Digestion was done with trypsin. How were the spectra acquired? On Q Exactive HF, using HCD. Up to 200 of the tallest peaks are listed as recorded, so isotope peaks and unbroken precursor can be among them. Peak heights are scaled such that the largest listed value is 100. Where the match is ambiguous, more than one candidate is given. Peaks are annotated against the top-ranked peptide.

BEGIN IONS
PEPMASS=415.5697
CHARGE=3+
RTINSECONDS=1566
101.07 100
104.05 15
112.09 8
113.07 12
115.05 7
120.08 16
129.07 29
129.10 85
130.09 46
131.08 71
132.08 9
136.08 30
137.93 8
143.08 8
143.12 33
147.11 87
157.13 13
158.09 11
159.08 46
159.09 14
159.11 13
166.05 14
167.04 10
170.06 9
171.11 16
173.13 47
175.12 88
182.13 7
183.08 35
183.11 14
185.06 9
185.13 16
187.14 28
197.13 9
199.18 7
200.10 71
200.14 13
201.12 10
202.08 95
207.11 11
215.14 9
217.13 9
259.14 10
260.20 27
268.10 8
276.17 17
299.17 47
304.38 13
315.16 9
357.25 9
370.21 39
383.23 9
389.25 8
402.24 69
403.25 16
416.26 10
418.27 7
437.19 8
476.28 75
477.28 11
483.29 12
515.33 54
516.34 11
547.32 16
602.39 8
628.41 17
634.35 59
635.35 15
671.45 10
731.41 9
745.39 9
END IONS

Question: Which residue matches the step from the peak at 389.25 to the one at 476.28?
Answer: The interval measures 87.03 and matches serine (S), residue mass 87.03.

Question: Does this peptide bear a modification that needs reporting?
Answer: No reportable modification.

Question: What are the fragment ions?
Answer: imm Q 101.07 | imm R-NH3 112.09 | y1-NH3 158.09 | y1 175.12 | b2-NH3 183.08 | b2 200.10 | y2-NH3 259.14 | y2 276.17 | b3 299.17 | b4 370.21 | y3 389.25 | y4 476.28 | y4 13C 477.28 | b5 483.29 | y5 547.32 | y6 634.35

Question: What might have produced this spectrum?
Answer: AQVALQSASLTR
Estimated confidence: high, 99%
Alternative assignments: none

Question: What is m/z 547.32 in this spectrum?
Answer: The peak at m/z 547.32 comes from y5, that is, the last 5 residues (ASLTR), charge 1+.

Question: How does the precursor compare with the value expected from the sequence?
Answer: The m/z calculates to 415.5701, so the error is -0.9 ppm.

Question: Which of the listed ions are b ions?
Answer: b2, b3, b4 and b5.